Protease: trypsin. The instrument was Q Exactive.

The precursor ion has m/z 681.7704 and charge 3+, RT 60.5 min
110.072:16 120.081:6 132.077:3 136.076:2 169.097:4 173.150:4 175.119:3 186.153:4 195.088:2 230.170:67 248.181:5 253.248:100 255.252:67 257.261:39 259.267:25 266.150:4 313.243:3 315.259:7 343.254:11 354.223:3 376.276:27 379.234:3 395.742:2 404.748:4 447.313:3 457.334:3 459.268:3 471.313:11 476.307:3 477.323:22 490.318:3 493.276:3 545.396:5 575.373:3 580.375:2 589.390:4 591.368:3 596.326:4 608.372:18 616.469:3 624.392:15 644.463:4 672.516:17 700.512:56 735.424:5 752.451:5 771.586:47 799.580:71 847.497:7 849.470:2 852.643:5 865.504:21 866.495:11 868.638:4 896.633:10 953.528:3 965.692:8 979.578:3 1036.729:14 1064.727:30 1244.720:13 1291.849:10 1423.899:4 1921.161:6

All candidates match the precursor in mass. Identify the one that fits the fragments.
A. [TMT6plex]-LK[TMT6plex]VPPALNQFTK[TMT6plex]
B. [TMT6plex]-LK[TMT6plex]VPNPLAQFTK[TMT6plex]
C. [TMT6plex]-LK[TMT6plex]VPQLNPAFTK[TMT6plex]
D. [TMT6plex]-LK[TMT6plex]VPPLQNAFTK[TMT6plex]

A fits best. For the b and y ions, the match counts are 13 for A, 10 for B, 8 for C and 8 for D.

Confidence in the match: secure, 99%
Peak assignments: 799.580 -> b3 | 230.170 -> cleaved tag | 700.512 -> b2 | 771.586 -> a3 | 1064.727 -> b6 | 376.276 -> y1 | 477.323 -> y2 | 672.516 -> a2 | 624.392 -> y3 | 1036.729 -> a6 | 1244.720 -> y9 | 866.495 -> y5 | 343.254 -> b1 | 896.633 -> b4 | 1291.849 -> b8 | 315.259 -> a1 | 120.081 -> immonium F | 735.424 -> y4-NH3 | 752.451 -> y4 | 266.150 -> int(PPA) | 868.638 -> a4 | 169.097 -> int(PA) | 979.578 -> y6 | 493.276 -> int(PPALN) | 457.334 -> int(K[TMT6plex]V) | 379.234 -> int(PPAL) | 849.470 -> y5-NH3